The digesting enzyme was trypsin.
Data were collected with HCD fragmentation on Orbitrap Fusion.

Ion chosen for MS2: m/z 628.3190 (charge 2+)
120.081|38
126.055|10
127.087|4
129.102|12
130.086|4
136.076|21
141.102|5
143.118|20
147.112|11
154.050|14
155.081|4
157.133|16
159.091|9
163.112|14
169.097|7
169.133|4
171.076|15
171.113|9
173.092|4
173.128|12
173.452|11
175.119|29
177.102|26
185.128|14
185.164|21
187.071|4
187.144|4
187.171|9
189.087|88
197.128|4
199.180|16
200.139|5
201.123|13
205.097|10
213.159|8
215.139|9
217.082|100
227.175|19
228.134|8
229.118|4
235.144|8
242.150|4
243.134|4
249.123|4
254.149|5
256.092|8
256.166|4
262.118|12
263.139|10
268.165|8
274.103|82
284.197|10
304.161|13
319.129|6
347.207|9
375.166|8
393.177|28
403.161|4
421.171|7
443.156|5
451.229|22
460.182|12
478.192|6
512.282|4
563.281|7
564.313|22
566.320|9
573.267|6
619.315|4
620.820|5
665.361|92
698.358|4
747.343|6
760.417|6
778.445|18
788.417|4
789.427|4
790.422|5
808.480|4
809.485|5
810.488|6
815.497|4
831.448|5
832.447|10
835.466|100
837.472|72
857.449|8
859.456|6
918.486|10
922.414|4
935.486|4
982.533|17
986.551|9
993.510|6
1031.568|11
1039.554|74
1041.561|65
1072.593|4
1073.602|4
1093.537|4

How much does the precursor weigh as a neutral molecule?
Result 1254.623 Da; calc: (m/z − 1.00728) × 2.

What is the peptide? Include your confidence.
SEGFGITLFER (prob. 0.99)

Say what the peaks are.
120.081: immonium F
143.118: GI-CO internal
171.113: GI internal
175.119: y1
177.102: GF-CO internal
187.071: EG internal
187.144: IT-CO internal
189.087: a2
197.128: IT-H2O internal
205.097: GF internal
215.139: IT internal
217.082: b2
256.092: b3-H2O
262.118: GFG internal
274.103: b3
304.161: y2
393.177: a4
403.161: b4-H2O
421.171: b4
451.229: y3
460.182: b5-H2O
478.192: b5
564.313: y4
573.267: b6-H2O
619.315: prec-H2O++
665.361: y5
778.445: y6
835.466: y7
982.533: y8
1039.554: y9

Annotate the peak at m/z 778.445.
The identity of the m/z 778.445 peak is y6: the last 6 residues (ITLFER), charge 1+.

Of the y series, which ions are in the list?
y1, y2, y3, y4, y5, y6, y7, y8 and y9.